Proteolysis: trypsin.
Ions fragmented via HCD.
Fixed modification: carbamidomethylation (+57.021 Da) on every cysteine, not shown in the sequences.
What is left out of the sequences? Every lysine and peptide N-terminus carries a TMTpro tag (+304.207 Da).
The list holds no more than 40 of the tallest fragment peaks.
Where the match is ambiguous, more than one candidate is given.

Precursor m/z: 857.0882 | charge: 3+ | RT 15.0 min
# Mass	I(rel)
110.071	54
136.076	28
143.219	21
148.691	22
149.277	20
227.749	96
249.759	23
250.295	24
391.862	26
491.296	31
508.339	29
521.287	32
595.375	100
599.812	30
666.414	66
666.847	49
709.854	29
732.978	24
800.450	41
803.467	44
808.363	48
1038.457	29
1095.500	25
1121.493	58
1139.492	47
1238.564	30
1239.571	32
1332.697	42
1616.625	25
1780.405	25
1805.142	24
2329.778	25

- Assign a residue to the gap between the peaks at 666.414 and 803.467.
  A gap of 137.053 fits histidine (H), residue mass 137.059.

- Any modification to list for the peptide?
  None.

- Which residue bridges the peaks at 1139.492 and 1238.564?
  Observed 99.072, residue mass 99.068, matched to valine (V).

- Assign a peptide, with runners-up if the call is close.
  * TDGDDTETVPSEQSHASGK - confident, 99%

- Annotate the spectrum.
  595.375 -> y3 | 666.414 -> y4 | 1121.493 -> b8-H2O | 110.071 -> immonium H | 808.363 -> b5 | 1139.492 -> b8 | 803.467 -> y5 | 521.287 -> b2 | 1239.571 -> b9 isotope | 1238.564 -> b9 | 1038.457 -> b7 | 508.339 -> y2

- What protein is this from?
  Ribosome quality control complex subunit TCF25 (TCF25, Q9BQ70), residues 106 to 124.